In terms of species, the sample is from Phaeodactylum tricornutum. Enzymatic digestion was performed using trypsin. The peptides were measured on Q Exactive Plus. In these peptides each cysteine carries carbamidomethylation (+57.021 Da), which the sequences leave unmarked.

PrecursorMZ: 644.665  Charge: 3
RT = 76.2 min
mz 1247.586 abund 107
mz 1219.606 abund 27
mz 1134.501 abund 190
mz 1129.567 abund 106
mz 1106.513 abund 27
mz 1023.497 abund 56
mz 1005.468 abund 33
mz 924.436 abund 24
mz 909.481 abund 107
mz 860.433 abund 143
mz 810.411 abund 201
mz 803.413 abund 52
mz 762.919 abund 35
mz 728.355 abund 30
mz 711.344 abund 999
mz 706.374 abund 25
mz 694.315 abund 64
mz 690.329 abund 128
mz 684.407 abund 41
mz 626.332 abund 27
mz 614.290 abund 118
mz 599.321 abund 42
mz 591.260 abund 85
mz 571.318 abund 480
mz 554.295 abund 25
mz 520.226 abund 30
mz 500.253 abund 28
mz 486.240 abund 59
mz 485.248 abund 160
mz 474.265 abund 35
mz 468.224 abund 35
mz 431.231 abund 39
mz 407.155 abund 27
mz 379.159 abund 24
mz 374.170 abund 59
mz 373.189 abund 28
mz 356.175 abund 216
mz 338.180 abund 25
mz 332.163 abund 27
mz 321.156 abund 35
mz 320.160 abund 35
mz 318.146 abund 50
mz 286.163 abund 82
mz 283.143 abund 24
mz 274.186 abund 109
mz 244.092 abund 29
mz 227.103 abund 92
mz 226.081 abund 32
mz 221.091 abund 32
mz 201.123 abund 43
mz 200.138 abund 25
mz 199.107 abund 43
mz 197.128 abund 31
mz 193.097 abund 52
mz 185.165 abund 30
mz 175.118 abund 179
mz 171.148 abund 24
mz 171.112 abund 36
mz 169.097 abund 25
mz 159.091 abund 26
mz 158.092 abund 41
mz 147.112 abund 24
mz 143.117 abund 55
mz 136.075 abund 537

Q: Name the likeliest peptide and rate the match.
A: VAM[Oxidation]LCVIGYVVPEFYR
Estimated probability: 0.99

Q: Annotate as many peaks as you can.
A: {"136.075": "Y immonium", "143.117": "a2", "158.092": "y1-17", "171.112": "b2", "175.118": "y1", "193.097": "int GY-28", "197.128": "int VP", "199.107": "int PE-28", "221.091": "int GY", "227.103": "int PE", "318.146": "b3", "320.160": "int GYV", "321.156": "y2-17", "332.163": "int AM[Oxidation]L", "338.180": "y2", "356.175": "y5^2", "373.189": "int LCV", "374.170": "int PEF", "431.231": "b4", "468.224": "y3-17", "485.248": "y3", "520.226": "int M[Oxidation]LCV", "591.260": "b5", "614.290": "y4", "626.332": "b6-64", "690.329": "b6", "694.315": "y5-17", "711.344": "y5", "803.413": "b7", "810.411": "y6", "860.433": "b8", "909.481": "y7", "1023.497": "b9", "1129.567": "y9"}

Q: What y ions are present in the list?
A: y1, y2, y3, y4, y5, y6, y7 and y9.

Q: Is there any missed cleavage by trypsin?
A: None present.